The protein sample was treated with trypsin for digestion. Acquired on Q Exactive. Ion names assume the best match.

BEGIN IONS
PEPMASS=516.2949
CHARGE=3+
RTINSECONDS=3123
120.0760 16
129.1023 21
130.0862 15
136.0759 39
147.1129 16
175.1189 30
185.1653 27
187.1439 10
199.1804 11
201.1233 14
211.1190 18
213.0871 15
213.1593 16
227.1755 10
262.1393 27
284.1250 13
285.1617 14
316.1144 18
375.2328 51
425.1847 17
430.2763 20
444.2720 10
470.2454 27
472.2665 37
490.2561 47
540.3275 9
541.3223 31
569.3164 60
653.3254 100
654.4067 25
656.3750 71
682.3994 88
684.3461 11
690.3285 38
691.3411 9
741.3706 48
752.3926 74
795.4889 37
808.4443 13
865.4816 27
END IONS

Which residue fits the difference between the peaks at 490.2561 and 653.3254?
The step is 163.0693; tyrosine (Y) has residue mass 163.0633 and matches it.

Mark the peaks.
175.1189 [y1 +R] | 375.2328 [y3 +VT] | 490.2561 [y4 +D] | 653.3254 [y5 +Y] | 752.3926 [y6 +V] | 865.4816 [y7 +L] | 285.1617 [b3 +RGA] | 470.2454 [b5 +QG] | 569.3164 [b6 +V] | 682.3994 [b7 +I] | 795.4889 [b8 +L] | 541.3223 [a6] | 654.4067 [a7] | 185.1653 [int. VI-CO] | 199.1804 [int. IL-CO] | 201.1233 [int. VT] | 213.1593 [int. VI] | 227.1755 [int. IL] | 136.0759 [Y immonium]

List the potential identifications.
RGAQGVILVYDVTR
Chance of being right: 99%